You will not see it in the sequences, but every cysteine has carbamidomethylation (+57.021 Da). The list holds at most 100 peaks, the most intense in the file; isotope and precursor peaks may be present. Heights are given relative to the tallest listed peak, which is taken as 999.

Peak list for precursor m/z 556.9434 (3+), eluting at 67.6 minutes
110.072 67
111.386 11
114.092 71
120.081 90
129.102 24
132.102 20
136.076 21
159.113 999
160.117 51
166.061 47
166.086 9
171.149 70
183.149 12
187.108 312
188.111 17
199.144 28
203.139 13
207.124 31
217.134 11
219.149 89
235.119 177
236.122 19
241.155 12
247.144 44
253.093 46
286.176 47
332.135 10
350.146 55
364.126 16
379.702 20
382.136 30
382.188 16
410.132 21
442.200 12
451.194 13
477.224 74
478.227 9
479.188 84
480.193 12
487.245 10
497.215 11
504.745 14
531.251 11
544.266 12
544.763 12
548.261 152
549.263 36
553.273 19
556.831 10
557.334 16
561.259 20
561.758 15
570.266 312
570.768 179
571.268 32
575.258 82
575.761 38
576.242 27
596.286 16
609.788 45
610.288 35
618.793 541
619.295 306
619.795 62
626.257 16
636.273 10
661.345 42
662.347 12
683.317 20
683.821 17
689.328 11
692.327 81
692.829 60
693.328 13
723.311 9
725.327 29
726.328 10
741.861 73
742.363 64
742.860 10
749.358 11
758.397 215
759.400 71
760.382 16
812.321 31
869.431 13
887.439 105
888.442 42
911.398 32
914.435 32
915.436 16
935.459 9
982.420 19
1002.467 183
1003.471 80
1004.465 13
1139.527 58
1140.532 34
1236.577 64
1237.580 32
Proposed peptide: SVVFPHDEPLAGRNM
Confidence: very strong, 99%
Next best: none close
Mods: none
Chemical formula: C73H113N21O22S
Calculated mass: 1667.8090 Da
Share of listed intensity explained: 88%
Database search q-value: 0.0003
From protein: Sarcosine dehydrogenase, mitochondrial (SARDH, Q9UL12)
Position in protein: 469-483
Cleavage: one end was not made by the enzyme
Peak assignments: 110.07 immonium H; 120.08 immonium F; 159.11 a2; 160.12 a2 iso1; 171.15 VV-CO internal; 187.11 b2; 188.11 b2 iso1; 199.14 VV internal; 207.12 PH-CO internal; 219.15 VF-CO internal; 235.12 PH internal; 236.12 PH internal iso1; 247.14 VF internal; 253.09 HD internal; 286.18 b3; 350.15 PHD internal; 364.13 HDE-H2O internal; 379.70 y7^2; 382.14 HDE internal; 382.19 FPH internal; 477.22 y4; 478.23 y4 iso1; 479.19 PHDE internal; 480.19 PHDE internal iso1; 497.22 FPHD internal; 504.75 b9^2; 548.26 y5; 549.26 y5 iso1; 561.26 y10-H2O^2; 561.76 y10-H2O^2 iso1; 570.27 y10^2; 570.77 y10^2 iso1; 571.27 y10^2 iso2; 576.24 PHDEP internal; 609.79 y11-H2O^2; 610.29 y11-H2O^2 iso1; 618.79 y11^2; 619.30 y11^2 iso1; 619.80 y11^2 iso2; 661.35 y6; 662.35 y6 iso1; 683.32 y12-H2O^2; 683.82 y12-H2O^2 iso1; 689.33 PHDEPL internal; 692.33 y12^2; 692.83 y12^2 iso1; 693.33 y12^2 iso2; 741.86 y13^2; 742.36 y13^2 iso1; 742.86 y13^2 iso2; 758.40 y7; 759.40 y7 iso1; 760.38 b14^2; 869.43 y8-H2O; 887.44 y8; 888.44 y8 iso1; 1002.47 y9; 1003.47 y9 iso1; 1139.53 y10; 1140.53 y10 iso1; 1236.58 y11; 1237.58 y11 iso1

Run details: Species of origin: Homo sapiens. The sample: material: prefrontal cortex, sarkosyl-insoluble filament extract; clinical group: FTLD-TDP type C; extract: sarkosyl-insoluble, chymotrypsin digest; fraction: 3. Protease: chymotrypsin. MS2 spectra: HCD, acquired on Q Exactive Plus.